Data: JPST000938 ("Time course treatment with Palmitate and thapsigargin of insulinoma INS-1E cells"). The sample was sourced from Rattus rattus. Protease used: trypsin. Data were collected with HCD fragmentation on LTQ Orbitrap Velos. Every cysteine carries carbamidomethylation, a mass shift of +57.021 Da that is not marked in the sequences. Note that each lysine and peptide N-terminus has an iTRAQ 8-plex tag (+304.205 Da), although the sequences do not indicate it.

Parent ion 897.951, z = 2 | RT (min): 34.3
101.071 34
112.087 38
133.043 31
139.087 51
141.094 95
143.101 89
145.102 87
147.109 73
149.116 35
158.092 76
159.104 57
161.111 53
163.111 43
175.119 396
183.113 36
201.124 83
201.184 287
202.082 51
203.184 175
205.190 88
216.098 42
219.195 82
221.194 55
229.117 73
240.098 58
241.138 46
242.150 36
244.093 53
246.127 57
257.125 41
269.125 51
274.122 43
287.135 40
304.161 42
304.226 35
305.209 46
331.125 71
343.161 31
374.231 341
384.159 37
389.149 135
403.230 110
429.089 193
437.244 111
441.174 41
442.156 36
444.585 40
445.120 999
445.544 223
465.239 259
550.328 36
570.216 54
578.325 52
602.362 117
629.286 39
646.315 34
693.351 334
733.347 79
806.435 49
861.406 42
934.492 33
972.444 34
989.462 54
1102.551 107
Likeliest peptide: CIDIQQSNEVER
Estimated probability: 0.99
Modified residues: only the fixed ones
Theoretical neutral mass: 1793.8885 Da
Share of listed intensity explained: 34%
Backbone bonds with an ion: 10 of 11
Order taken from the database: N8-E9
Labelled peaks:
  175.119 y1 +R
  304.161 y2 +E
  403.230 y3 +V
  646.315 y5 +NE
  733.347 y6 +S
  861.406 y7 +Q
  989.462 y8 +Q
  1102.551 y9 +I
  465.239 b1 +C
  578.325 b2 +I
  693.351 b3 +D
  806.435 b4 +I
  934.492 b5 +Q
  158.092 y1-NH3
  287.135 y2-NH3
  629.286 y5-NH3
  972.444 y8-NH3
  437.244 a1
  550.328 a2
  331.125 internal-SNE
  343.161 internal-NEV
  101.071 imm Q
  112.087 imm R-NH3
  133.043 imm C(cam)
  305.209 tag ion